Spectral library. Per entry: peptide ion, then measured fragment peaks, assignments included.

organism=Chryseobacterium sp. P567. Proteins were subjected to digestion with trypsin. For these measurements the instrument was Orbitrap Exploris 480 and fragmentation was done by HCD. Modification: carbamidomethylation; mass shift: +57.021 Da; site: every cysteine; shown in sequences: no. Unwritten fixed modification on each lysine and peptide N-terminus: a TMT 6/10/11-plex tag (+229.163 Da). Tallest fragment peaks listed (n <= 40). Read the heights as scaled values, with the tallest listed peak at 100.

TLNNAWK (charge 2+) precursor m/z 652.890
(159.09,4) [imm. W]  (173.15,5)  (175.16,7)  (176.16,9)
(188.16,7)  (202.08,13)  (230.17,79) [intact tag]  (248.18,4)
(287.19,7)  (303.22,15) [a1]  (331.22,39) [b1]  (376.28,42) [y1]
(416.31,8) [a2]  (444.30,19) [b2]  (530.35,5) [a3]  (558.34,20) [b3]
(562.35,36) [y2]  (620.90,4)  (630.88,10)  (633.39,24) [y3]
(643.89,16) [precursor-H2O++]  (644.38,54) [precursor-NH3++]  (672.39,29) [b4]  (715.43,13) [a5]
(730.41,4) [y4-NH3]  (743.42,39) [b5]  (747.43,18) [y4]  (844.45,5) [y5-NH3]
(861.48,28) [y5]  (901.51,9) [a6]  (929.50,17) [b6]  (947.51,9)
(974.56,24) [y6]  (1075.61,22)  (1129.62,11)  (1130.62,16)
(1132.63,8)  (1146.65,41)  (1147.65,100)  (1150.65,32)
Posterior probability: 99%

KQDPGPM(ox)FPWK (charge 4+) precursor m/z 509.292
(110.07,4)  (120.08,40) [imm. F]  (125.07,3)  (136.08,3)
(183.15,2)  (202.08,12)  (230.17,10) [intact tag]  (256.14,3)
(330.21,15) [y3++]  (376.28,32) [y1]  (399.17,2) [PGPM(ox) internal]  (415.76,51) [b3++]
(428.59,5)  (459.31,4)  (463.32,3)  (463.82,4)
(464.28,3) [b4++]  (478.80,5)  (483.79,2) [b5-H2O++]  (492.30,4)
(492.80,100) [b5++]  (519.86,3)  (520.36,6)  (523.31,2)
(524.31,2)  (541.32,9) [b6++]  (562.35,29) [y2]  (568.84,9)
(582.84,11)  (585.88,2)  (586.38,4)  (614.84,15) [b7++]
(642.38,4) [y3-NH3]  (650.40,2)  (650.90,3)  (651.40,3)
(659.41,31) [y3]  (674.38,3)  (806.48,5) [y4]  (830.51,6) [b3]
Posterior probability: 99%

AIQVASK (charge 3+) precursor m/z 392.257
(120.08,2)  (136.08,3)  (143.12,1)  (159.08,2) [AS internal]
(183.11,7)  (193.65,16)  (202.08,9)  (223.15,2) [y2-H2O++]
(230.17,21) [intact tag]  (232.16,3) [y2++]  (237.15,2)  (257.68,3)
(258.67,1) [y3-H2O++]  (271.68,8)  (273.21,7) [a1]  (301.21,34) [b1]
(318.23,4)  (376.28,27) [y1]  (386.30,11) [a2]  (414.29,80) [b2]
(431.32,39)  (445.30,4) [y2-H2O]  (462.31,2)  (463.31,81) [y2]
(473.29,10)  (489.36,2)  (505.32,2)  (514.36,11) [a3]
(516.33,25) [y3-H2O]  (525.32,2) [b3-NH3]  (534.34,52) [y3]  (541.35,3)
(542.35,100) [b3]  (596.40,5)  (613.42,5) [a4]  (615.40,6) [y4-H2O]
(624.39,4) [b4-NH3]  (633.41,11) [y4]  (641.42,18) [b4]  (726.44,1)
Posterior probability: 99%

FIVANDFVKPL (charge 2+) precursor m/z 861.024
(176.16,6)  (188.16,7)  (202.08,73)  (230.17,100) [intact tag]
(313.24,7)  (349.24,20) [a1]  (377.24,62) [b1]  (386.26,6)
(455.32,9) [KP internal]  (462.33,17) [a2]  (490.32,57) [b2]  (586.41,24) [y3]
(589.39,42) [b3]  (604.40,11) [FVK internal]  (660.43,24) [b4]  (685.48,7) [y4]
(732.95,31)  (746.95,92) [b9++]  (774.47,8) [b5]  (804.48,10)
(832.55,26) [y5]  (833.47,9)  (852.02,6) [precursor-H2O++]  (852.51,14) [precursor-NH3++]
(889.50,48) [b6]  (904.50,14)  (947.58,6) [y6]  (1003.57,12)
(1036.56,22) [b7]  (1061.62,9) [y7]  (1116.66,7)  (1132.65,18) [y8]
(1135.63,25) [b8]  (1152.66,11)  (1231.72,16) [y9]  (1334.76,8)
(1335.76,19)  (1344.81,9) [y10]  (1562.90,7)  (1563.91,21)
Posterior probability: 99%

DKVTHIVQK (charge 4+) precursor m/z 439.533
(110.07,52) [imm. H]  (185.16,6)  (202.08,5)  (230.17,15) [intact tag]
(243.67,3)  (244.16,4) [y2-NH3++]  (252.67,2) [y2++]  (337.88,11)
(341.21,2)  (345.20,3) [b1]  (347.21,10) [b5+++]  (351.73,3) [b2++]
(375.58,3)  (376.28,27) [y1]  (387.27,6)  (401.27,11) [b3++]
(429.77,7)  (437.79,9)  (442.78,13) [b4-H2O++]  (451.29,6)
(451.79,63) [b4++]  (476.31,3)  (484.31,5)  (486.32,5) [y2-H2O]
(487.31,17) [y2-NH3]  (489.32,6)  (497.32,4)  (498.30,11)
(503.33,2)  (504.33,52) [y2]  (505.82,4)  (506.32,51)
(511.31,9) [b5-H2O++]  (519.82,7)  (520.32,100) [b5++]  (562.86,3)
(576.86,6) [b6++]  (603.40,41) [y3]  (716.49,4) [y4]  (902.57,4) [b4]
Posterior probability: 99%